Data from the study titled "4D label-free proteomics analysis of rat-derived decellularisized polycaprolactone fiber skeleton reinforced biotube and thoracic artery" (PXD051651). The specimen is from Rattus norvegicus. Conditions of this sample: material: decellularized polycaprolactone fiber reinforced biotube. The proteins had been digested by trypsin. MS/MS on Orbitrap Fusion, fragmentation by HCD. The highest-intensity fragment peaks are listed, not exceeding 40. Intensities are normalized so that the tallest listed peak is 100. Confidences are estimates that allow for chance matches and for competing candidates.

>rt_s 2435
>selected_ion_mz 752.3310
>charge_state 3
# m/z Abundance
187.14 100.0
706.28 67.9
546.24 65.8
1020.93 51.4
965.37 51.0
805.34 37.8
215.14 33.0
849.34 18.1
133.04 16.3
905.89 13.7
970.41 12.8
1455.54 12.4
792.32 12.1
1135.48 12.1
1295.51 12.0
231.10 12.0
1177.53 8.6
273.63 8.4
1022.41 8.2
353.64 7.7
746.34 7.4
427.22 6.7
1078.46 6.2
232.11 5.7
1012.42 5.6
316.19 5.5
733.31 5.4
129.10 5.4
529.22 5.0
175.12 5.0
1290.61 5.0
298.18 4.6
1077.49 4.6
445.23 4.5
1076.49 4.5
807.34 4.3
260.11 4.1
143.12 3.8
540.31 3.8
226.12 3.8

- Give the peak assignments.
  175.12: y1 +R; 546.24: y4 +PC(cam)N; 273.63: y4^2+; 706.28: y5 +C(cam); 353.64: y5^2+; 805.34: y6 +V; 965.37: y7 +C(cam); 1078.46: y8 +L; 1135.48: y9 +G; 1295.51: y10 +C(cam); 1455.54: y11 +C(cam); 792.32: y12^2+ +K; 849.34: y13^2+ +N; 905.89: y14^2+ +L; 970.41: y15^2+ +E; 1020.93: y16^2+ +T; 215.14: b2 +TL; 316.19: b3 +T; 445.23: b4 +E; 1177.53: b10; 1290.61: b11 +L; 529.22: y4-NH3; 1012.42: y16-NH3^2+; 298.18: b3-H2O; 427.22: b4-H2O; 540.31: b5-H2O; 187.14: a2; 231.10: internal-TE; 232.11: internal-C(cam)V-CO; 260.11: internal-C(cam)V; 133.04: immonium C(cam)

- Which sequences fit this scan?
  * TLTELNKC(cam)C(cam)GLC(cam)VC(cam)PC(cam)NR (confidence 99%)

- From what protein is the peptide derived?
  Synaptosomal-associated protein 23 (Snap23, O70377), residues 72 to 89.

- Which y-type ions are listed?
  y1, y4, y5, y6, y7, y8, y9, y10, y11, y12, y13, y14, y15 and y16.

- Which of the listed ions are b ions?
  b2, b3, b4, b10 and b11.

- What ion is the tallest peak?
  The m/z 187.14 peak is a2, meaning the first 2 residues (TL), charge 1+, minus CO.